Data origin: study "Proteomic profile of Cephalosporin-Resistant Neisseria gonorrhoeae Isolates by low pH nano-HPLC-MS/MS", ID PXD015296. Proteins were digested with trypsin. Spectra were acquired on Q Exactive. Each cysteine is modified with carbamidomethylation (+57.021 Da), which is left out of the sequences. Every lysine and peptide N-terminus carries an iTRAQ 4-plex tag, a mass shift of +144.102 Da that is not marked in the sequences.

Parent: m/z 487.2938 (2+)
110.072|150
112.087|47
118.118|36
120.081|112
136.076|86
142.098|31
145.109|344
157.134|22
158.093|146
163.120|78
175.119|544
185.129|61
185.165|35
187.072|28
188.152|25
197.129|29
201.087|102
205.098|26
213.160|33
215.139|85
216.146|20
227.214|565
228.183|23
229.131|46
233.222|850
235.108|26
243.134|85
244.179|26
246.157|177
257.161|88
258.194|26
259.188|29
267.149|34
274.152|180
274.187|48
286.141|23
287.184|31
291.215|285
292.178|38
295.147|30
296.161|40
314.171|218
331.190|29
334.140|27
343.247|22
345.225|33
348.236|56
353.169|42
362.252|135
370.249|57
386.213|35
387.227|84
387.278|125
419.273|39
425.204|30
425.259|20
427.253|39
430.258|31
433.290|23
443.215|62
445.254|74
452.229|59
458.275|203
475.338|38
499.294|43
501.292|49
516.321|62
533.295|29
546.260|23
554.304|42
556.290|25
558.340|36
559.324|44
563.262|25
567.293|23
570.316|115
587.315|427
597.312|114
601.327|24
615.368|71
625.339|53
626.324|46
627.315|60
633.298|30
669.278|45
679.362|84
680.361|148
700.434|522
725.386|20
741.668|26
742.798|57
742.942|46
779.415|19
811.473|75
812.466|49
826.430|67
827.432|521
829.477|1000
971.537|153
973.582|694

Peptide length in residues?
It has 7 residues.

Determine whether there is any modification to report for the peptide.
The answer is no.

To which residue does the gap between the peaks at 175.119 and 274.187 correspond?
Observed difference: 99.068. Matching residue: valine (V). Residue mass: 99.068.

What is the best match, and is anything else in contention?
ELAELVR [near certain, 98%]

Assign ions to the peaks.
Imm-R-NH3 112.09, tag ion 145.11, y1-NH3 158.09, y1 175.12, a1 246.16, y2-NH3 257.16, b1 274.15, y2 274.19, internal LAE-H2O 296.16, internal LAE 314.17, y3-NH3 370.25, y3 387.28, internal LAEL 427.25, b3 458.28, y4-NH3 499.29, y4 516.32, a4 559.32, y5-NH3 570.32, b4 587.32, y6 700.43, precursor 973.58

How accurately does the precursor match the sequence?
We calculate m/z 487.2936, so the error is +0.5 ppm.

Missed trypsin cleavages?
None.

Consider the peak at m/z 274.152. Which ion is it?
At m/z 274.152 the ion is b1, which denotes the first residue (E), charge 1+.

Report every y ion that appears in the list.
y1, y2, y3, y4 and y6.